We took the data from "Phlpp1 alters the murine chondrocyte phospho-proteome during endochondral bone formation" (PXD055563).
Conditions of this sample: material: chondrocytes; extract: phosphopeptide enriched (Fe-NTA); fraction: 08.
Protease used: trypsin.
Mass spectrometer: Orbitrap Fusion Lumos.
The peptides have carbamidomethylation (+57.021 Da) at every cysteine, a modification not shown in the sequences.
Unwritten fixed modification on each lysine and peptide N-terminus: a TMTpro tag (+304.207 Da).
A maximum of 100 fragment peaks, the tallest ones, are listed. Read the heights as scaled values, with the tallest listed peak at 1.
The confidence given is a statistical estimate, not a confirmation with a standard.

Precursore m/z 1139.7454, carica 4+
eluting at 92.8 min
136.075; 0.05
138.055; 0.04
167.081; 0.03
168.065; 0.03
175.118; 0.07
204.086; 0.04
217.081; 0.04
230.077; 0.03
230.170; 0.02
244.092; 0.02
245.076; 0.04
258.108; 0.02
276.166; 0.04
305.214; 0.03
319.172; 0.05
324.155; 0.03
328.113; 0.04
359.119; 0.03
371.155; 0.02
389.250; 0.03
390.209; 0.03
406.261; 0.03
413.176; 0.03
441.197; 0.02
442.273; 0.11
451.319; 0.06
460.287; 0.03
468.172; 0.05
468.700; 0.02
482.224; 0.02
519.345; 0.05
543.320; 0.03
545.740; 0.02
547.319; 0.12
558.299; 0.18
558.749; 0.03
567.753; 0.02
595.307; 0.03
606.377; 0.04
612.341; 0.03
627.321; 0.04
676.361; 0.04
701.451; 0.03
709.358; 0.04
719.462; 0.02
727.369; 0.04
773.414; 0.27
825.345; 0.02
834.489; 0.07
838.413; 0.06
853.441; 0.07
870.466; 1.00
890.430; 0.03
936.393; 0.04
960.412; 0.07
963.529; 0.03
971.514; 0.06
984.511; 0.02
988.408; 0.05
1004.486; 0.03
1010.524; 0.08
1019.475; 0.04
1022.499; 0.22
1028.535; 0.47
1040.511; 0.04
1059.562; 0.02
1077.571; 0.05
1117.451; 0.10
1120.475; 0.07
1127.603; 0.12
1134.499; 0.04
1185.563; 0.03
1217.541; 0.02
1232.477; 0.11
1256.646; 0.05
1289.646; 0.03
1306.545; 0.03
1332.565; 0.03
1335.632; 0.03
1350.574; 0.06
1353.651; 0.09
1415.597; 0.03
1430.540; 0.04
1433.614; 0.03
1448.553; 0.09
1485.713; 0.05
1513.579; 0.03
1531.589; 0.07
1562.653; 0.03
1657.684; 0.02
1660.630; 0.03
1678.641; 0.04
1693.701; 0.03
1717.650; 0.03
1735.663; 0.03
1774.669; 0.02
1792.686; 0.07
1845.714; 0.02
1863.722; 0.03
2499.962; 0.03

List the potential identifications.
HTS[Phospho]DYEDTDTEGGAYTDQELDETLNDEVGTPPESAITR, probable

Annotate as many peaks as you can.
175.118: y1, 276.166: y2, 389.250: y3, 460.287: y4, 547.319: y5, 676.361: y6, 773.414: y7, 870.466: y8, 971.514: y9, 1028.535: y10, 1127.603: y11, 1256.646: y12, 1485.713: y14, 442.273: b1, 543.320: b2, 825.345: b4, 413.176: b4++, 988.408: b5, 1117.451: b6, 1232.477: b7, 1448.553: b9, 1678.641: b11, 1735.663: b12, 1792.686: b13, 1863.722: b14, 2499.962: b19, 853.441: y8-NH3, 1010.524: y10-H2O, 1353.651: y13-H2O, 612.341: b3-H3PO4, 727.369: b4-H3PO4, 890.430: b5-H3PO4, 1019.475: b6-H3PO4, 1134.499: b7-H3PO4, 567.753: b7-H3PO4++, 1350.574: b9-H3PO4, 1430.540: b9-H2O, 1531.589: b10-H2O, 1660.630: b11-H2O, 1717.650: b12-H2O, 1774.669: b13-H2O, 1845.714: b14-H2O, 960.412: a5, 217.081: internal DT, 230.077: internal ND, 244.092: internal DQ, 245.076: internal ED, 258.108: internal QE, 324.155: internal PPE, 359.119: internal NDE, 482.224: internal PPESA, 595.307: internal PPESAI, 136.075: Imm-Y, 305.214: tag ion

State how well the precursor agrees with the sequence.
Compared with the calculated m/z (1139.7453), the error amounts to +0.1 ppm.

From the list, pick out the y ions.
y1, y2, y3, y4, y5, y6, y7, y8, y9, y10, y11, y12 and y14.